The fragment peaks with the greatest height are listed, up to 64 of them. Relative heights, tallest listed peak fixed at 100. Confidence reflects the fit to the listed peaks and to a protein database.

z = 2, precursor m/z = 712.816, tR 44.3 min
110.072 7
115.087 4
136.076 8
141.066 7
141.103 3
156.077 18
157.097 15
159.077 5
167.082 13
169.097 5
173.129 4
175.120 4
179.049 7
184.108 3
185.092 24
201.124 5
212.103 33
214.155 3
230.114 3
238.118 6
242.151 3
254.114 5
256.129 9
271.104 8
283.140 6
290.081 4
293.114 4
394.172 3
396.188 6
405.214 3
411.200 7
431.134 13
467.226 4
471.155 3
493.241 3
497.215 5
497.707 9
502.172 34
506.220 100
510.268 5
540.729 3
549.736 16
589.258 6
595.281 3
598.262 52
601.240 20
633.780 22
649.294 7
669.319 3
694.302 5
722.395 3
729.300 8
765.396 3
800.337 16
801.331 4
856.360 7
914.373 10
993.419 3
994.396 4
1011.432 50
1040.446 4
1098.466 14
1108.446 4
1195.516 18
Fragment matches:
y1 156.08
y2 271.10
y3 431.13
y4 502.17
y5 601.24
y6 729.30
y7 800.34
y8 914.37
y9 1011.43
y9++ 506.22
y10 1098.47
y10++ 549.74
y11 1195.52
y11++ 598.26
y12++ 633.78
b2 159.08
b3 230.11
y9-H2O 993.42
y9-H2O++ 497.22
y9-NH3++ 497.71
y10-H2O++ 540.73
y11-H2O++ 589.26
b2-H2O 141.07
b3-H2O 212.10
b5-H2O 396.19
b6-H2O 493.24
int. AP-CO 141.10
int. PS-CO 157.10
int. PS-H2O 167.08
int. AP 169.10
int. PS 185.09
int. SAP-H2O 238.12
int. SAP 256.13
int. PNA 283.14
int. PNAQ 411.20
int. PSPNA 467.23
int. PNAQV 510.27
int. PSPNAQ 595.28
Imm-H 110.07
Potential peptides:
#1 ASAPSPNAQVAC[+57.0215]DH [high, 99%]
Calculated mass: 1423.6150 Da | Intensity explained: 85% | Organism: Homo sapiens | Measured neutral mass: 1423.617 Da | Order taken from the database: A1-S2

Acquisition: The sample analysed here came from Homo sapiens. Experimental condition: material: colorectal tissue, microdissected cells (FFPE); clinical group: adenoma. Fragmentation mode: HCD.